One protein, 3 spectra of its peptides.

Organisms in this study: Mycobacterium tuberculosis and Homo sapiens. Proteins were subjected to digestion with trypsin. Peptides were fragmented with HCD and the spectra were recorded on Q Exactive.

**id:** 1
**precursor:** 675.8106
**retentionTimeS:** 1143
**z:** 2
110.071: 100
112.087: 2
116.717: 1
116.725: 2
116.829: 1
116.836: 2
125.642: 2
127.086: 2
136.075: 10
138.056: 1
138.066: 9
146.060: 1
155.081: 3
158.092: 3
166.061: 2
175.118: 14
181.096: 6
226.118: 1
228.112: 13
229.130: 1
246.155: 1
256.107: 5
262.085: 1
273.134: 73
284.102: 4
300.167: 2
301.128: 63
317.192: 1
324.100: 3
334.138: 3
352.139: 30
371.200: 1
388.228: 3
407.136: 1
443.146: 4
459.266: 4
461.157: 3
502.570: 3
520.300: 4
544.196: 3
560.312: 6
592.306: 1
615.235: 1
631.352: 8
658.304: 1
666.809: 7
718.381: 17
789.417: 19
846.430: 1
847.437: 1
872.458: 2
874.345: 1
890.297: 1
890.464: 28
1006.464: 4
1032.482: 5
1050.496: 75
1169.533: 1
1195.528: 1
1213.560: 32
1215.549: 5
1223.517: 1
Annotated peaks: 110.071 (imm. H), 112.087 (imm. R-17), 136.075 (imm. Y), 158.092 (y1-17), 175.118 (y1), 229.130 (y2-17), 246.155 (y2), 262.085 (internal-C[+57.0215]T), 273.134 (a2), 300.167 (y3-17), 301.128 (b2), 317.192 (y3), 324.100 (internal-YC[+57.0215]), 371.200 (y4-17), 388.228 (y4), 443.146 (b3-18), 459.266 (y5), 461.157 (b3), 544.196 (b4-18), 560.312 (y6), 615.235 (b5-18), 631.352 (y7), 666.809 (precursor-18^2+), 718.381 (y8), 789.417 (y9), 872.458 (y10-18), 874.345 (b8-18), 890.464 (y10), 1032.482 (y11-18), 1050.496 (y11), 1213.560 (y12)
Putative peptide: HYC[+57.0215]TASATAAAAR [99%]

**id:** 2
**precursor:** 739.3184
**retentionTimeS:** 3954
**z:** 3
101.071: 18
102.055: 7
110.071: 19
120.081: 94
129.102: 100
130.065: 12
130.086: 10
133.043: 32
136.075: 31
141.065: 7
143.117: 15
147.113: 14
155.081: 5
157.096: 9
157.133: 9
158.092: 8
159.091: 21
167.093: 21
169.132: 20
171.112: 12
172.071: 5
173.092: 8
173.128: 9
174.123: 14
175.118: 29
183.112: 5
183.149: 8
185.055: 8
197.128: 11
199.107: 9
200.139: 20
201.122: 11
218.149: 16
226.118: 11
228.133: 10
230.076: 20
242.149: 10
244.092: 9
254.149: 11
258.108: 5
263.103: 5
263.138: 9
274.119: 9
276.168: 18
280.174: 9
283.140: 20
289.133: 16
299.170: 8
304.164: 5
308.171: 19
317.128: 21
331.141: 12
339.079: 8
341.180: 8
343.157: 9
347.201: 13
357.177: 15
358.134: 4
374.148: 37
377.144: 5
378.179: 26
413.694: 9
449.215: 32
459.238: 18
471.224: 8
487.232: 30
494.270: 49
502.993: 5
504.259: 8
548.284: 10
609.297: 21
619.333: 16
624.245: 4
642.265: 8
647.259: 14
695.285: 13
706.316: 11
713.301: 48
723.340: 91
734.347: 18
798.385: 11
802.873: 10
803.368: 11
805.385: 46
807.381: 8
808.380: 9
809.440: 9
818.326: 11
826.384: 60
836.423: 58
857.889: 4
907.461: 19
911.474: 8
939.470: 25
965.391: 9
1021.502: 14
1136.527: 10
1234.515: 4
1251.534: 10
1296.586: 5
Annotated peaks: 120.081 (imm. F), 129.102 (a1), 133.043 (imm. C(cam)), 157.096 (b1), 158.092 (y1-17), 175.118 (y1), 276.168 (y2), 289.133 (a2), 299.170 (internal-NAI), 317.128 (b2), 331.141 (internal-C[+57.0215]GL), 343.157 (internal-IND), 347.201 (y3), 374.148 (b3), 377.144 (internal-NFD), 459.238 (a4), 487.232 (b4), 494.270 (y4), 609.297 (y5), 647.259 (b5), 706.316 (y6-17), 723.340 (y6), 818.326 (b7), 836.423 (y7), 907.461 (y8), 965.391 (b8), 1021.502 (y9), 1136.527 (y10)
Putative peptide: [+57.0215]-VC[+57.0215]GLC[+57.0215]GNFDDNAINDFATR [90%]

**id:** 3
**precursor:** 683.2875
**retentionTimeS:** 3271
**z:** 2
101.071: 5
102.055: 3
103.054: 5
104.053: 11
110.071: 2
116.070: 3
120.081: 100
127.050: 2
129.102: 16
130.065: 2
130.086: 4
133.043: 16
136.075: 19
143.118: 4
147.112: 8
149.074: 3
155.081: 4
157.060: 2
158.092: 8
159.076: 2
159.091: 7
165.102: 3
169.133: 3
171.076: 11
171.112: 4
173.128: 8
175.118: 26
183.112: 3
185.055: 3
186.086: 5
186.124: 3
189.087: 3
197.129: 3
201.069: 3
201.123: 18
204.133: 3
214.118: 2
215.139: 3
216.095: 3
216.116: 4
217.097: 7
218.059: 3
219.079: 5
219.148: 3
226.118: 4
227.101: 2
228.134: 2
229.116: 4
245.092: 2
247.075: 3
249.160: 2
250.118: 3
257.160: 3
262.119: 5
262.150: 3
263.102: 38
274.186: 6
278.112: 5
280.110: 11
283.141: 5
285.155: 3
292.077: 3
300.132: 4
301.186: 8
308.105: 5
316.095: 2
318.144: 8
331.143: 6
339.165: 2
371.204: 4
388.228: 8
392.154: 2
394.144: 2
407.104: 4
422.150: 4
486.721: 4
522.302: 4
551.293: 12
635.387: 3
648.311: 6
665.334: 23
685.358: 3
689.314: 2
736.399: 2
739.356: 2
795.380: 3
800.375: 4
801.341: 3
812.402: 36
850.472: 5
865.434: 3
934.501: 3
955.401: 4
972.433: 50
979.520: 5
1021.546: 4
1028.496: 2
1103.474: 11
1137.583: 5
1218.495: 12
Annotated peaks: 104.053 (imm. M), 120.081 (imm. F), 133.043 (imm. C(cam)), 136.075 (imm. Y), 158.092 (y1-17), 175.118 (y1), 186.124 (internal-NV-28), 214.118 (internal-NV), 219.079 (internal-N[+0.9840]M-28), 245.092 (b2-18), 247.075 (internal-N[+0.9840]M), 250.118 (internal-NY-28), 257.160 (y2-17), 262.119 (internal-FN), 263.102 (b2), 274.186 (y2), 278.112 (internal-NY), 280.110 (internal-C[+57.0215]F-28), 292.077 (internal-MC[+57.0215]), 308.105 (internal-C[+57.0215]F), 371.204 (y3-17), 388.228 (y3), 392.154 (internal-NYN), 394.144 (b3), 407.104 (internal-N[+0.9840]MC[+57.0215]), 422.150 (internal-C[+57.0215]FN), 486.721 (y7^2+), 551.293 (y4), 648.311 (y5-17), 665.334 (y5), 795.380 (y6-17), 812.402 (y6), 955.401 (y7-17), 972.433 (y7), 1103.474 (y8), 1218.495 (y9)
Putative peptide: FN[+0.9840]MC[+57.0215]FNYNVR [99%]

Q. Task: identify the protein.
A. Mucin-5B (MUC5B, Q9HC84, Homo sapiens).